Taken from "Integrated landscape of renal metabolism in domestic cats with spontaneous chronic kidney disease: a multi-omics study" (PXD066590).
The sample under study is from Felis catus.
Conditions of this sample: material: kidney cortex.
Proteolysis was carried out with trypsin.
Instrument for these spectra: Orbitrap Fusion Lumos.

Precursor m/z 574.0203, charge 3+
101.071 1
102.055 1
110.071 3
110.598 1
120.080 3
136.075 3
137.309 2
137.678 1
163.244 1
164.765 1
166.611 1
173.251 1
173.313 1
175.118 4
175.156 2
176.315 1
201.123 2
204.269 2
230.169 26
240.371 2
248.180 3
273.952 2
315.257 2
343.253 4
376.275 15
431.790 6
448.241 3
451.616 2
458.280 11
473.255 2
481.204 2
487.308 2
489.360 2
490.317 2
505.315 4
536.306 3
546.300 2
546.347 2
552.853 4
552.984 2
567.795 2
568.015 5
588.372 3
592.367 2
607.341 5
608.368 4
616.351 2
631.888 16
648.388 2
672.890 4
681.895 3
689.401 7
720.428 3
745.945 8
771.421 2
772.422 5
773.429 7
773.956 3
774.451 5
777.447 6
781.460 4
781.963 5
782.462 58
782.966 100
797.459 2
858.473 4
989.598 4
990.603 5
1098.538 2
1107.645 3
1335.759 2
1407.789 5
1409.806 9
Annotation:
ion	m/z
y(1)+	376.275
y(2)+	505.315
y(3)++	431.790
y(5)++	552.853
y(6)++	588.372
y(7)++	631.888
y(8)++	689.401
b(1)+	343.253
b(2)+	458.280
b(4)+	616.351
b(6)+	858.473
b(7)++	608.368
b(8)++	672.890
y(2)-H2O+	487.308
a(1)+	315.257
precursor-H2O+++	568.015
imm E	102.055
whole tag	230.169
Top candidate: (tmt)-LDSALEK(tmt)EK(tmt) (prob. 0.99)
Molecular formula: C68[13C]12H137N14[15N]3O23
Theoretical neutral mass: 1719.0387 Da
Backbone bonds with an ion: 7 of 8
Source protein: AAA+ ATPase domain-containing protein (AFG3L2, A0ABI7W9F3)
Residues: 497-505
Organism: Felis catus
Stretches of unproven order: L5-E6